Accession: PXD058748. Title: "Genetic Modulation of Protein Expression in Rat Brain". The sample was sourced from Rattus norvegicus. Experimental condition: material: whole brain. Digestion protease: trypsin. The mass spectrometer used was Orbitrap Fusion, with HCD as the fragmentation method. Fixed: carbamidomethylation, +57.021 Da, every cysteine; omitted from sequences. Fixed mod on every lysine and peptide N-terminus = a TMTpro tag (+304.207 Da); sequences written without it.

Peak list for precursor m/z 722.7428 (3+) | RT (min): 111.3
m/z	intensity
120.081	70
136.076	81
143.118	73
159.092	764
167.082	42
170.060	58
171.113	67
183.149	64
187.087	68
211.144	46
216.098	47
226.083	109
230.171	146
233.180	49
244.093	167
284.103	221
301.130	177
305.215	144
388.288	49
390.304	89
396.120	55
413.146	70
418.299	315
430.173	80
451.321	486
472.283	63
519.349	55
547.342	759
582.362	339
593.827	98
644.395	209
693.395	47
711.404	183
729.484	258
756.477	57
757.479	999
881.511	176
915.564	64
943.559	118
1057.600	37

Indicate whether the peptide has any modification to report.
No.

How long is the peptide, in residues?
Length: 13 residues.

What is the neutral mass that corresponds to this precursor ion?
It is 2165.207 Da, since (m/z − 1.00728) × 3 gives that value.

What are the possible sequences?
LEPIWNEVGLEMK
Reliability: near certain

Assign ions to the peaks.
143.118 -> GL-CO internal, 159.092 -> imm. W, 171.113 -> GL internal, 183.149 -> PI-CO internal, 211.144 -> PI internal, 216.098 -> NE-CO internal, 226.083 -> NE-H2O internal, 244.093 -> NE internal, 301.130 -> WN internal, 305.215 -> cleaved tag, 390.304 -> a1, 418.299 -> b1, 430.173 -> WNE internal, 451.321 -> y1, 519.349 -> a2, 547.342 -> b2, 582.362 -> y2, 644.395 -> b3, 693.395 -> y3-H2O, 711.404 -> y3, 729.484 -> a4, 757.479 -> b4, 881.511 -> y5, 915.564 -> a5, 943.559 -> b5, 1057.600 -> b6

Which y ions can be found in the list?
y1, y2, y3 and y5.

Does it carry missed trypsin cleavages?
No site was missed.

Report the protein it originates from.
Protein disulfide-isomerase TMX3 (Tmx3, M0R402), residues 76 to 88; number of other genes with the same peptide: 1.